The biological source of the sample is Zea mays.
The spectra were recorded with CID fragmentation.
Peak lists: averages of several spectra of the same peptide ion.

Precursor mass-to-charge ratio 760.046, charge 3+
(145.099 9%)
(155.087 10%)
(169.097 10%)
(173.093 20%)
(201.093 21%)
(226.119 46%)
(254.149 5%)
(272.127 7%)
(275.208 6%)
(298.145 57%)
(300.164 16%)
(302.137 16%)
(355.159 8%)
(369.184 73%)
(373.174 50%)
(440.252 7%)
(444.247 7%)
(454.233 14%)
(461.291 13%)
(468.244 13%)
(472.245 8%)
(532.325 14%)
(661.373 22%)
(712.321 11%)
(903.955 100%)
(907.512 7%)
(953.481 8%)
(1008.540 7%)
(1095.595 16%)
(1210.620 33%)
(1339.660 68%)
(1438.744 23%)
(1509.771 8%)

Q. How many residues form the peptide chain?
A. Its length is 21 residues.

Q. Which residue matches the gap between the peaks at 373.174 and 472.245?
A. The gap comes to 99.071. The residue that fits is valine (V), residue mass 99.068.

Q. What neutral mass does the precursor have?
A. It is 2277.116 Da, since (m/z − 1.00728) × 3 gives that value.

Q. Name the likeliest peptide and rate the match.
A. ATAEVPAEAVEDSTFVEAWKK
Est. probability: 99%

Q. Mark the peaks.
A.
a2	145.099
int. PA	169.097
b2	173.093
int. AE	201.093
b3-18	226.119
int. AEA	272.127
y2	275.208
int. PAE	298.145
int. TAE	302.137
b4-18	355.159
int. PAEA	369.184
b4	373.174
a5	444.247
b5-18	454.233
y3	461.291
int. PAEAV	468.244
b5	472.245
y4	532.325
y5	661.373
y16(2+)	903.955
y7	907.512
y17(2+)	953.481
y9	1095.595
y10	1210.620
y11	1339.660
y12	1438.744
y13	1509.771